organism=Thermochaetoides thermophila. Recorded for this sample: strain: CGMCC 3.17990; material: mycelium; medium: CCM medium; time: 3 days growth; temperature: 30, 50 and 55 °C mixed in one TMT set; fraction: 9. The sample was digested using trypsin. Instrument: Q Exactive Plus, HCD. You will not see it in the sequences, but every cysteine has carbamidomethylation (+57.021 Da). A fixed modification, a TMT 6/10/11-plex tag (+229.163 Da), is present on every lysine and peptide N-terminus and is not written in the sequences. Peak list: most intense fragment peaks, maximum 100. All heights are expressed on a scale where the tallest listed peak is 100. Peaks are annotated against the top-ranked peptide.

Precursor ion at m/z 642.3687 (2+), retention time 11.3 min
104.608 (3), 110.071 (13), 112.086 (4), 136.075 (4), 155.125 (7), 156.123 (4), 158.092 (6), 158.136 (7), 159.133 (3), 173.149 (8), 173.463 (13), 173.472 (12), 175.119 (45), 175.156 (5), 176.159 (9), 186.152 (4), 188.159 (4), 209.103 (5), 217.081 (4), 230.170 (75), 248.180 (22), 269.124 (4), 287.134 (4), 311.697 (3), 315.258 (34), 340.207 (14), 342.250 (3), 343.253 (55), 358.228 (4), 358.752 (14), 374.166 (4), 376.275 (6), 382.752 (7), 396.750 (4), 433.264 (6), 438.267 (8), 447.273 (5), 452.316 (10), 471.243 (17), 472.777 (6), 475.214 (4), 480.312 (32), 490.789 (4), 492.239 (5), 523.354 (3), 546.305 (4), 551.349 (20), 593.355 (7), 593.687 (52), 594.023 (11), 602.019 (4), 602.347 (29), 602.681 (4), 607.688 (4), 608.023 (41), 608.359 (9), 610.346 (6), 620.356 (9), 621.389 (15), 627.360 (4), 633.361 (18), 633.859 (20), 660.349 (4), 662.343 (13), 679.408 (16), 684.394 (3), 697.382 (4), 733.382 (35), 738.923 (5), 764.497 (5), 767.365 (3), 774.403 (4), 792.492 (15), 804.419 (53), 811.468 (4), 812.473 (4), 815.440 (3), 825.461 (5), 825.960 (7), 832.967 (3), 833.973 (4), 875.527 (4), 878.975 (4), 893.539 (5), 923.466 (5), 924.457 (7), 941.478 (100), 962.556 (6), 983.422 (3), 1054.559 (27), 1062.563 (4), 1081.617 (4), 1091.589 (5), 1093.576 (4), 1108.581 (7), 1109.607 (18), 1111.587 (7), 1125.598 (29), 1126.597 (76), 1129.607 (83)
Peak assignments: 175.12 y1, 492.24 y4, 662.34 y6, 733.38 y7, 804.42 y8, 941.48 y9, 471.24 y9++, 343.25 b1, 480.31 b2, 551.35 b3, 679.41 b5, 340.21 b5++, 792.49 b6, 396.75 b6++, 893.54 b7, 447.27 b7++, 490.79 b8++, 1109.61 b9, 158.09 y1-NH3, 287.13 y2-NH3, 374.17 y3-NH3, 475.21 y4-NH3, 923.47 y9-H2O, 924.46 y9-NH3, 875.53 b7-H2O, 438.27 b7-H2O++, 962.56 b8-H2O, 546.31 b9-H2O++, 315.26 a1, 452.32 a2, 523.35 a3, 764.50 a6, 1081.62 a9, 633.36 prec-H2O++, 633.86 prec-NH3++, 209.10 internal-HA, 217.08 internal-SE, 110.07 immonium H, 112.09 immonium R-NH3, 230.17 cleaved tag
Top candidate: LHAAGLTSER
Posterior probability: 99%
Runners-up: none
Modifications: only the fixed ones | Chemical formula: C52[13C]4H95N16[15N]O17 | Calculated monoisotopic mass: 1282.7196 Da | Mass error: +2.5 ppm | Explained intensity: 52% | Cleavages seen: 9 of 9 | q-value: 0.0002 | Protein: Actin-related protein 4 (CTHT_0055020, G0SBW4) | Taxon: Chaetomium thermophilum